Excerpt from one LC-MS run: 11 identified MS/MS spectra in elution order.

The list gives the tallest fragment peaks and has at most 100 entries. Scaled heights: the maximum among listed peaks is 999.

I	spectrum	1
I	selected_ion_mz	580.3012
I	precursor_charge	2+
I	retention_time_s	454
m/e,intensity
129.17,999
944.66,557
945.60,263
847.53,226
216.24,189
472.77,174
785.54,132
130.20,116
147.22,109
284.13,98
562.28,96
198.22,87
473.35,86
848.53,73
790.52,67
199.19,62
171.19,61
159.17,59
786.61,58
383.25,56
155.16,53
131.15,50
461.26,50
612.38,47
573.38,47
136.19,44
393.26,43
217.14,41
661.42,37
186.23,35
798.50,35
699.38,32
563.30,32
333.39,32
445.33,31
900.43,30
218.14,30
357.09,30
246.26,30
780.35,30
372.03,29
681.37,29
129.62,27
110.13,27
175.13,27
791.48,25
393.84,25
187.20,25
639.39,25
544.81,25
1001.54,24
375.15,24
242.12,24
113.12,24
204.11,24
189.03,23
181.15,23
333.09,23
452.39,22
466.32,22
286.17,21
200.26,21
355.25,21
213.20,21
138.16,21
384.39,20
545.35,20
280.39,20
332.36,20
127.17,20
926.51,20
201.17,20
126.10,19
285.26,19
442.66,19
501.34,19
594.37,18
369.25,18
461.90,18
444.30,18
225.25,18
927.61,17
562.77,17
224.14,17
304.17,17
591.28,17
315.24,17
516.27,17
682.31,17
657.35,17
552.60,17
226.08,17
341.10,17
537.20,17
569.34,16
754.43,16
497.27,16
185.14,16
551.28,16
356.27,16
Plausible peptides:
1. ASTDPDKLNAK: strong, 90%
Matched intensity: 28% | Bond coverage: 6 of 10 | Stretches of unproven order: A1-S2, P5-D6, L8-A10
Fragment ions: y1 +K = 147.22, y4 +LNA = 445.33, y5 +K = 573.38, y7 +PD = 785.54, y8 +D = 900.43, y9 +T = 1001.54, b2 +AS = 159.17, b4 +TD = 375.15, y1-H2O = 129.17, b3-H2O = 242.12, b4-H2O = 357.09, y7 iso1 = 786.61

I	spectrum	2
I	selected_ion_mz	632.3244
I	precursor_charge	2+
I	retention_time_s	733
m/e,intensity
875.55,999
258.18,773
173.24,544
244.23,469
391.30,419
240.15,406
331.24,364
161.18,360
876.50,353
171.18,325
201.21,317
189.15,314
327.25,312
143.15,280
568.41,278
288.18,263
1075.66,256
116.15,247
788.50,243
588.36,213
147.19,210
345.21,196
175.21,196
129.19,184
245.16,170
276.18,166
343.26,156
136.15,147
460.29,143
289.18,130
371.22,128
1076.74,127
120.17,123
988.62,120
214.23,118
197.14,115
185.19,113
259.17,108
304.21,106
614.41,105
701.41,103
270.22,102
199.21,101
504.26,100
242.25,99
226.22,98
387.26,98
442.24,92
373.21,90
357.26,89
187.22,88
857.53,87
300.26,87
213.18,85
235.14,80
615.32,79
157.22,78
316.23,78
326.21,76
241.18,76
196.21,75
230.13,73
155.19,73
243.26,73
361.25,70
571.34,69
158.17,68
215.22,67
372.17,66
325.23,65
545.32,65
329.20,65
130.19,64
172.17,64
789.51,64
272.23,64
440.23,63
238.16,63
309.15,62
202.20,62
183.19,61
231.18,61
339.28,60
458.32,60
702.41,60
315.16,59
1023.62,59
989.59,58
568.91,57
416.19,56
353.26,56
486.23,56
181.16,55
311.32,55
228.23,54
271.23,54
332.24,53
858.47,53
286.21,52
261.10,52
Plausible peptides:
1. STSISSIQESPK: very strong, 99%
Matched intensity: 44% | Bond coverage: 10 of 11 | Stretches of unproven order: S1-T2
Fragment ions: y1 +K = 147.19, y2 +P = 244.23, y3 +S = 331.24, y4 +E = 460.29, y5 +Q = 588.36, y6 +I = 701.41, y7 +S = 788.50, y8 +S = 875.55, y9 +I = 988.62, y10 +S = 1075.66, b2 +ST = 189.15, b3 +S = 276.18, y1-H2O = 129.19, y2-H2O = 226.22, y5-NH3 = 571.34, y8-H2O = 857.53, b2-H2O = 171.18, b3-H2O = 258.18, b4-H2O = 371.22, b5-H2O = 458.32, b6-H2O = 545.32, a2 = 161.18, a4 = 361.25, y6 iso1 = 702.41, y7 iso1 = 789.51, y8 iso1 = 876.50, y9 iso1 = 989.59, y10 iso1 = 1076.74

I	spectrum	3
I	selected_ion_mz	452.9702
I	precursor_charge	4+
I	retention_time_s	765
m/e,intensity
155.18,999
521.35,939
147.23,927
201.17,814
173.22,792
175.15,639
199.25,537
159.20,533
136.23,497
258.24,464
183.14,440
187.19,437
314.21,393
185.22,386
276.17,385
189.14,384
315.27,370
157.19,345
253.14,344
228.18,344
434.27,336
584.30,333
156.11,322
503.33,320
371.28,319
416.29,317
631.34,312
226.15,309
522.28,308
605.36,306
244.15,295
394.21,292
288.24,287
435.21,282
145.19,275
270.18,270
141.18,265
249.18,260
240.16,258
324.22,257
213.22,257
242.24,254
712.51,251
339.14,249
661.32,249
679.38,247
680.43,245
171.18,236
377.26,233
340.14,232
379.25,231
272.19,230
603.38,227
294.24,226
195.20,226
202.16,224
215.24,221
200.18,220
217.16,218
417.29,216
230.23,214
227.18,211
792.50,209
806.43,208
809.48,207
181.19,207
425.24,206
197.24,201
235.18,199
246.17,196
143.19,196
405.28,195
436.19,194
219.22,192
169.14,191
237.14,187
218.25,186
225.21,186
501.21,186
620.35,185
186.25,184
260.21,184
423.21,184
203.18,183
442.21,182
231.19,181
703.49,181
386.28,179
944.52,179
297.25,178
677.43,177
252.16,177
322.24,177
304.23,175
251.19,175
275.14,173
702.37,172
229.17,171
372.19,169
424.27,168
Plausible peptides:
1. EAMGVLQHHDAVSGTEK: very strong, 98%
Matched intensity: 24% | Bond coverage: 9 of 16 | Stretches of unproven order: E1-A2, M3-V5, L6-H9, D10-A11
Fragment ions: y1 +K = 147.23, y2 +E = 276.17, y3 +T = 377.26, y3^2 = 189.14, y4 +G = 434.27, y5 +S = 521.35, y6 +V = 620.35, y8 +DA = 806.43, y12^2 = 661.32, b2 +EA = 201.17, y6-NH3 = 603.38, b2-H2O = 183.14, b3-H2O = 314.21, a2 = 173.22, a3 = 304.23, y5 iso1 = 522.28

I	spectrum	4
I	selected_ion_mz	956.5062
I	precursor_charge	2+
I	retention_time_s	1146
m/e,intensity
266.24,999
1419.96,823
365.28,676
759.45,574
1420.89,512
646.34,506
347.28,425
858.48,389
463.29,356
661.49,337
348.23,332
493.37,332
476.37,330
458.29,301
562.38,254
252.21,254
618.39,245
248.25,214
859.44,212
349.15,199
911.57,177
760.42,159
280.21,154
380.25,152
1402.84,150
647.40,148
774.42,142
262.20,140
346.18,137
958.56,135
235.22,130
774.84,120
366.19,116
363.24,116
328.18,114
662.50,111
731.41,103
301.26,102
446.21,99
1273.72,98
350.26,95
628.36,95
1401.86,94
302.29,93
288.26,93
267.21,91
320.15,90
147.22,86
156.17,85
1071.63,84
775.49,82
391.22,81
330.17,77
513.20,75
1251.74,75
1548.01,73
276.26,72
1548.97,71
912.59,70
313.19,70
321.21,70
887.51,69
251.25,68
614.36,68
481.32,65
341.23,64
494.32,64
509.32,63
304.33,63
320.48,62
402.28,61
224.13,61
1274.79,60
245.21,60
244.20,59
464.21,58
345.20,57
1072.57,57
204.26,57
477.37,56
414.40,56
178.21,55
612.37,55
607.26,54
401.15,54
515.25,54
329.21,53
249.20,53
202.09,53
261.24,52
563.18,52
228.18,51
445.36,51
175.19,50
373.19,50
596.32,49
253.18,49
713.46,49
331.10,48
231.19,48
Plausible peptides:
1. LNHKPFTYHIVVNSDK: very strong, 99%
Matched intensity: 40% | Bond coverage: 10 of 15 | Stretches of unproven order: L1-N2, P5-Y8, N13-S14
Fragment ions: y1 +K = 147.22, y2 +D = 262.20, y4 +NS = 463.29, y5 +V = 562.38, y6 +V = 661.49, y7 +I = 774.42, y8 +H = 911.57, y12 = 1419.96, y13 +K = 1548.01, b2 +LN = 228.18, b3 +H = 365.28, b4 +K = 493.37, b10 = 1251.74, y2-H2O = 244.20, y2-NH3 = 245.21, y4-H2O = 445.36, y4-NH3 = 446.21, y12-H2O = 1401.86, y12-NH3 = 1402.84, b3-H2O = 347.28, b4-NH3 = 476.37, b3 iso1 = 366.19, y4 iso1 = 464.21, b4-NH3 iso1 = 477.37, b4 iso1 = 494.32, y5 iso1 = 563.18, y6 iso1 = 662.50, y8 iso1 = 912.59, y12 iso1 = 1420.89, y13 iso1 = 1548.97

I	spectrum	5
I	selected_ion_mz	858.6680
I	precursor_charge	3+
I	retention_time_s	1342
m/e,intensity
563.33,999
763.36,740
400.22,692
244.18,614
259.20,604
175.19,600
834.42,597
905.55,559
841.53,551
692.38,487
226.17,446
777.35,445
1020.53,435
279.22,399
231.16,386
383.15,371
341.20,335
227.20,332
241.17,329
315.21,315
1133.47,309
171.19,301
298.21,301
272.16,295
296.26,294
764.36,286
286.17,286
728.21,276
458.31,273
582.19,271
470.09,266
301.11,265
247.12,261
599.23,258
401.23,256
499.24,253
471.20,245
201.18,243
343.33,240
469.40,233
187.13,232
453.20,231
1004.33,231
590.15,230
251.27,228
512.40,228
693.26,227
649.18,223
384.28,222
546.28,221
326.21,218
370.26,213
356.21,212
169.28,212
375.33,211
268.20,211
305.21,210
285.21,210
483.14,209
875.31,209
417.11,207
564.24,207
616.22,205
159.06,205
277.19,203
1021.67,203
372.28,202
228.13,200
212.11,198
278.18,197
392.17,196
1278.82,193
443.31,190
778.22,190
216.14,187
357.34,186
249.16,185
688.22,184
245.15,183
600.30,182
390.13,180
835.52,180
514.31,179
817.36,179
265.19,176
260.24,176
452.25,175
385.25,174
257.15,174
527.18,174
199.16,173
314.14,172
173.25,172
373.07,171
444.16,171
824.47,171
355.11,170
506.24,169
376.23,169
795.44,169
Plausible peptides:
1. EGADDEEEEEEEYDAAAEYPQR: very strong, 99%
Matched intensity: 30% | Bond coverage: 12 of 21 | Stretches of unproven order: E1-G2, A3-E8, E11-Y13, P20-Q21
Fragment ions: y1 +R = 175.19, y3 +PQ = 400.22, y4 +Y = 563.33, y5 +E = 692.38, y6 +A = 763.36, y7 +A = 834.42, y8 +A = 905.55, y9 +D = 1020.53, b2 +EG = 187.13, b8 = 875.31, b9 +E = 1004.33, b10 +E = 1133.47, y2-H2O = 285.21, y2-NH3 = 286.17, y4-NH3 = 546.28, b6-H2O = 599.23, y3 iso1 = 401.23, y4 iso1 = 564.24, y5 iso1 = 693.26, y6 iso1 = 764.36, y9 iso1 = 1021.67

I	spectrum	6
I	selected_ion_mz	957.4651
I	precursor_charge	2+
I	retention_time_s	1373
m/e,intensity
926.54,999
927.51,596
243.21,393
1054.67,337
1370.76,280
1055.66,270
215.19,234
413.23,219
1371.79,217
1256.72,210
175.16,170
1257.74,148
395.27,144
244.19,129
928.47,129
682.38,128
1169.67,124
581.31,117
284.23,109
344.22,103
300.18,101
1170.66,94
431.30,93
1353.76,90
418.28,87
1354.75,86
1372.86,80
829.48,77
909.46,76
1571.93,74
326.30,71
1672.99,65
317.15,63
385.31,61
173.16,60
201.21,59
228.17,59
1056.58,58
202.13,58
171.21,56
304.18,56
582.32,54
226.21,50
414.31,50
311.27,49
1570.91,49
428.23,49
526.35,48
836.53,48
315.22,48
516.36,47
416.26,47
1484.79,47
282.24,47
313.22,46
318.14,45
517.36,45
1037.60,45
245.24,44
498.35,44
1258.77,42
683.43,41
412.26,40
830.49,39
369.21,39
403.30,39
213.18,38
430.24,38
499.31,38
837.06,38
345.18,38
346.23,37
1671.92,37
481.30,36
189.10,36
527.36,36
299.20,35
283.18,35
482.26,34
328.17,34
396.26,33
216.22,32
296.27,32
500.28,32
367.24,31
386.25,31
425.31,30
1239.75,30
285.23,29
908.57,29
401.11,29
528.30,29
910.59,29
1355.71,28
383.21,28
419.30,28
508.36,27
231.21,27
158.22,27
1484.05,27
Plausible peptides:
1. IETSLNSDKPFTYNER: very strong, 99%
Matched intensity: 66% | Bond coverage: 14 of 15 | Stretches of unproven order: I1-E2
Fragment ions: y1 +R = 175.16, y2 +E = 304.18, y3 +N = 418.28, y4 +Y = 581.31, y5 +T = 682.38, y6 +F = 829.48, y7 +P = 926.54, y8 +K = 1054.67, y9 +D = 1169.67, y10 +S = 1256.72, y11 +N = 1370.76, y13 +SL = 1570.91, y14 +T = 1671.92, y14^2 = 836.53, b2 +IE = 243.21, b3 +T = 344.22, b4 +S = 431.30, y1-NH3 = 158.22, y7-H2O = 908.57, y7-NH3 = 909.46, y8-NH3 = 1037.60, y11-NH3 = 1353.76, b3-H2O = 326.30, b4-H2O = 413.23, b5-H2O = 526.35, a2 = 215.19, a4 = 403.30, a5 = 516.36, y3 iso1 = 419.30, y4 iso1 = 582.32, y5 iso1 = 683.43, y6 iso1 = 830.49, y7-NH3 iso1 = 910.59, y7 iso1 = 927.51, y8 iso1 = 1055.66, y9 iso1 = 1170.66, y10 iso1 = 1257.74, y11-NH3 iso1 = 1354.75, y11 iso1 = 1371.79

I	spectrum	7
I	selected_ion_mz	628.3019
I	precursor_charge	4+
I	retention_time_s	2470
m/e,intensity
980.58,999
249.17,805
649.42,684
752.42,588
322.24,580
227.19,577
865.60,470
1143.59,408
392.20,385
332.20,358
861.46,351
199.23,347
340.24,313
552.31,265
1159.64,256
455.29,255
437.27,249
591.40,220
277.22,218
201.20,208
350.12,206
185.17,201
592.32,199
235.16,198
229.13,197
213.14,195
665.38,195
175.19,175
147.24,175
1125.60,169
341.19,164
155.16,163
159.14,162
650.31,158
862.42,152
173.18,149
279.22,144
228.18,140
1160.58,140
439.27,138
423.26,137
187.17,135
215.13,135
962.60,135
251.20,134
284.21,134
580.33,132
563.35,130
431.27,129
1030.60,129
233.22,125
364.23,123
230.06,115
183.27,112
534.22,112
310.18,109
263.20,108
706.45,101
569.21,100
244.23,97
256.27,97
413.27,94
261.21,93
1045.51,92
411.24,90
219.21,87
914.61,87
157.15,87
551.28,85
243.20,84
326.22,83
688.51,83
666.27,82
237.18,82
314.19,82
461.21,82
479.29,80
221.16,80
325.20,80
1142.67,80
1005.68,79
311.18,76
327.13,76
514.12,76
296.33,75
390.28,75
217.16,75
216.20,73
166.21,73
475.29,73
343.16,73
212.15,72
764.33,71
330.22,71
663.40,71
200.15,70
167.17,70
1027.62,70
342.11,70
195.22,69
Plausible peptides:
1. GPWIHPEIDNPEYTPDPELYK: very strong, 99%
Matched intensity: 24% | Bond coverage: 14 of 20 | Stretches of unproven order: G1-P2, W3-H5, E7-D9, P11-E12
Fragment ions: y1 +K = 147.24, y2 +Y = 310.18, y3 +L = 423.26, y3^2 = 212.15, y4 +E = 552.31, y5 +P = 649.42, y5^2 = 325.20, y6 +D = 764.33, y7 +P = 861.46, y7^2 = 431.27, y8 +T = 962.60, y9 +Y = 1125.60, b2 +GP = 155.16, b5 +WIH = 591.40, b5^2 = 296.33, b6 +P = 688.51, b9 +EID = 1045.51, b10 +N = 1159.64, b10^2 = 580.33, b9-H2O = 1027.62, b10-NH3 = 1142.67, a5 or y9^2 = 563.35, imm(W) = 159.14, y5 iso1 = 650.31, y7 iso1 = 862.42, b10 iso1 = 1160.58

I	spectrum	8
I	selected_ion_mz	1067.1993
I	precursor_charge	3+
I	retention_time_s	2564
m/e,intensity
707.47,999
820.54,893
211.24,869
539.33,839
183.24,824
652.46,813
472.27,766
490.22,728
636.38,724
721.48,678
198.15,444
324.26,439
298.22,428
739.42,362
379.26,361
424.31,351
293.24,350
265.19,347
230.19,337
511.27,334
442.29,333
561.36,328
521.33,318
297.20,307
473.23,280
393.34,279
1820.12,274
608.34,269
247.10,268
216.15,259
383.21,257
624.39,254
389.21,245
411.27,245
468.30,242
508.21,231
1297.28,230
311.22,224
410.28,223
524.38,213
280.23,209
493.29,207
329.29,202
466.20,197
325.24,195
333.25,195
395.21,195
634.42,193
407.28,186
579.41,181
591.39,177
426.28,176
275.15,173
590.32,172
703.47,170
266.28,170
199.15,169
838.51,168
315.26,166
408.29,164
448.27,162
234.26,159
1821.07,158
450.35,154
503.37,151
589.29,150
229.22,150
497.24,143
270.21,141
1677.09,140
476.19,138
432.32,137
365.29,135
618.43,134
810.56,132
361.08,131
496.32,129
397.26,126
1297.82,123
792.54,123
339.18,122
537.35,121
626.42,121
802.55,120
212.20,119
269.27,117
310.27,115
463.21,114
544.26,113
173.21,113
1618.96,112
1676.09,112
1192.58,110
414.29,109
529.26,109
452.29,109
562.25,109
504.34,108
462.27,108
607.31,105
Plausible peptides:
1. EYNTVPIIAESYGSGSTNFNERPAVAVVSK: strong, 90%
Matched intensity: 20% | Bond coverage: 12 of 29 | Stretches of unproven order: E1-Y2, P6-I7, I8-Y12, G13-S14, S16-V25, S29-K30
Fragment ions: y2 +SK = 234.26, y3 +V = 333.25, y4 +V = 432.32, y5 +A = 503.37, y15 = 1618.96, y16^2 +G = 838.51, y18 +GS = 1820.12, y23^2 = 1192.58, y25^2 +PI = 1297.28, b2 +EY = 293.24, b3 +N = 407.28, b4 +T = 508.21, b5 +V = 607.31, y2-H2O = 216.15, y3-H2O = 315.26, y4-H2O = 414.29, b2-H2O = 275.15, b3-H2O = 389.21, b4-H2O = 490.22, b5-H2O = 589.29, b5-NH3 = 590.32, a2 = 265.19, a3 = 379.26, y18 iso1 = 1821.07

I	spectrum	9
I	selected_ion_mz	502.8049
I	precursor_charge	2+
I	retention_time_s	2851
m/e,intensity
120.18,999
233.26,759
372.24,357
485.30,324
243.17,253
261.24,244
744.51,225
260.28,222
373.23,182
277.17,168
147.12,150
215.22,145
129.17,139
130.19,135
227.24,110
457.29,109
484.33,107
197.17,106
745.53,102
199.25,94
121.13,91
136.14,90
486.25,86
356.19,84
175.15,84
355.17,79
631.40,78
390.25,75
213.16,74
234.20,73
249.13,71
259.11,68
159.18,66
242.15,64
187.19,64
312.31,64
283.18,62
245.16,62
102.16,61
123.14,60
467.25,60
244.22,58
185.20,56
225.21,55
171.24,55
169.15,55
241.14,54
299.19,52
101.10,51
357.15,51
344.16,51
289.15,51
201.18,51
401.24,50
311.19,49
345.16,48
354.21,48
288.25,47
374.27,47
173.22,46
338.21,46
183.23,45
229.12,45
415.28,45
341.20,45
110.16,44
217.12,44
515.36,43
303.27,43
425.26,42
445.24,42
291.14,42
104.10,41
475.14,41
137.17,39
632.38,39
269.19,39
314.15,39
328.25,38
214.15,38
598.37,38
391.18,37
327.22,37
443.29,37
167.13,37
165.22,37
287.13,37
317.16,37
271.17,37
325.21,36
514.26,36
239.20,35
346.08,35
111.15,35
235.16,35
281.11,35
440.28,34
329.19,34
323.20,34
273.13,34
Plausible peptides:
1. FILEEILK: very strong, 99%
Matched intensity: 29% | Bond coverage: 4 of 7 | Stretches of unproven order: F1-I2, E4-I6
Fragment ions: y1 +K = 147.12, y2 +L = 260.28, y5 +EEI = 631.40, y6 +L = 744.51, b2 +FI = 261.24, y1-H2O = 129.17, y4-H2O = 484.33, b2-H2O = 243.17, b4-H2O = 485.30, a2 = 233.26, b4-H2O iso1 = 486.25

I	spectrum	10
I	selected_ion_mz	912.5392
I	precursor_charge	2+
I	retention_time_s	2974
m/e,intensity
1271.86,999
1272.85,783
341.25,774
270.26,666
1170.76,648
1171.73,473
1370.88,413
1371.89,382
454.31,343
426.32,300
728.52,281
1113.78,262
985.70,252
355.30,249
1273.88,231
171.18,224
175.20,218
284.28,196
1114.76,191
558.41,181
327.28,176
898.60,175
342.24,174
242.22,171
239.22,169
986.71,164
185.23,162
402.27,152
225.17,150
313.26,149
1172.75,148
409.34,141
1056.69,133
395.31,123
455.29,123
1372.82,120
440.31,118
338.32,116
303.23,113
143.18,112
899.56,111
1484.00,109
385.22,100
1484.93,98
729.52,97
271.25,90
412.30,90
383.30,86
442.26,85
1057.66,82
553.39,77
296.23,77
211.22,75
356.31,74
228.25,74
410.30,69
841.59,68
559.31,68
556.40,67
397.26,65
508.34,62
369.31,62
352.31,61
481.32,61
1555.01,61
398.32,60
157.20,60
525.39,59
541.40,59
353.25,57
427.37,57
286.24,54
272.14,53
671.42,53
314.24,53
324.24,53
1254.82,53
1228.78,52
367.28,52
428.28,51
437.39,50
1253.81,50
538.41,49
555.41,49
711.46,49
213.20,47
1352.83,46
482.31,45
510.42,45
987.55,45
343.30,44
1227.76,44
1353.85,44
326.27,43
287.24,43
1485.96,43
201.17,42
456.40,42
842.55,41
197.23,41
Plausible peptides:
1. GLVALVTGGASGLGLGVVQR: very strong, 99%
Matched intensity: 69% | Bond coverage: 17 of 19 | Stretches of unproven order: G1-L2, G16-V17
Fragment ions: y1 +R = 175.20, y2 +Q = 303.23, y3 +V = 402.27, y5 +GV = 558.41, y6 +L = 671.42, y7 +G = 728.52, y8 +L = 841.59, y9 +G = 898.60, y10 +S = 985.70, y11 +A = 1056.69, y12 +G = 1113.78, y13 +G = 1170.76, y14 +T = 1271.86, y15 +V = 1370.88, y16 +L = 1484.00, y17 +A = 1555.01, b2 +GL = 171.18, b3 +V = 270.26, b4 +A = 341.25, b5 +L = 454.31, b6 +V = 553.39, y1-H2O = 157.20, y2-NH3 = 286.24, y3-NH3 = 385.22, y5-NH3 = 541.40, y14-H2O = 1253.81, y14-NH3 = 1254.82, y15-H2O = 1352.83, b4-NH3 = 324.24, b5-NH3 = 437.39, a2 = 143.18, a3 = 242.22, a4 = 313.26, a5 = 426.32, a6 = 525.39, b5 iso1 = 455.29, y5 iso1 = 559.31, y7 iso1 = 729.52, y8 iso1 = 842.55, y9 iso1 = 899.56, y10 iso1 = 986.71, y11 iso1 = 1057.66, y12 iso1 = 1114.76, y13 iso1 = 1171.73, y14 iso1 = 1272.85, y15 iso1 = 1371.89, y16 iso1 = 1484.93

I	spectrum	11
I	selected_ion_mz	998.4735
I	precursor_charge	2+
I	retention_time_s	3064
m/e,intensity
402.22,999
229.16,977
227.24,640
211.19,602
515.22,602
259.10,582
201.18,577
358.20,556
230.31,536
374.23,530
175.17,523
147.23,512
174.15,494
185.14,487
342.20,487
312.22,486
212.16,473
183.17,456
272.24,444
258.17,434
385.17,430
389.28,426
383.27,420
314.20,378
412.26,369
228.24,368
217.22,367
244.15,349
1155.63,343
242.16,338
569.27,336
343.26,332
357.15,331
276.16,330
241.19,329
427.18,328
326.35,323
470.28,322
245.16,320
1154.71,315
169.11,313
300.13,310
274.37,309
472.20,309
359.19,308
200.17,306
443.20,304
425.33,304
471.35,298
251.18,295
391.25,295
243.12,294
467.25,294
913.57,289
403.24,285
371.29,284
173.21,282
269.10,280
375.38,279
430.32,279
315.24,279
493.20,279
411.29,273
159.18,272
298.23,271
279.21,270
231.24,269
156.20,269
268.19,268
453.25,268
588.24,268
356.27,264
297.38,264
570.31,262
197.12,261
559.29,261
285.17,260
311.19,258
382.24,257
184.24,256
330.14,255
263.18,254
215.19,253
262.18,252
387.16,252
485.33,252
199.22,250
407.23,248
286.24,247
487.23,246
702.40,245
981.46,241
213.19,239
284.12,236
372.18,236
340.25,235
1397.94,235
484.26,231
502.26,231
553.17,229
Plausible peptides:
1. (+42.01)-MNNLMFDQTLEDILEK: strong, 90%
Matched intensity: 16% | Bond coverage: 7 of 15 | Stretches of unproven order: M5-D12
Fragment ions: y1 +K = 147.23, y2 +E = 276.16, y3 +L = 389.28, y4 +I = 502.26, b1 +(+42.01)-M = 174.15, b3 +NN = 402.22, b4 +L = 515.22, y3-H2O = 371.29, y4-NH3 = 485.33, b3-NH3 = 385.17, a3 = 374.23, a4 = 487.23, b3 iso1 = 403.24

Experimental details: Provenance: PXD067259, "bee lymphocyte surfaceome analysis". Organism: Apis mellifera. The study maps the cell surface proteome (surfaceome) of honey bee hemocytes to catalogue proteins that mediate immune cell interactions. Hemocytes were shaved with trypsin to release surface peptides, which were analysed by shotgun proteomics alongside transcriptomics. Recorded for this sample: material: hemocytes; extract: cell-surface tryptic shaving peptides. Peptides were produced with trypsin as the protease. Spectra were acquired by HCD fragmentation; the instrument was Orbitrap Exploris 240. The fragment scans are low resolution (about ±0.5 m/z).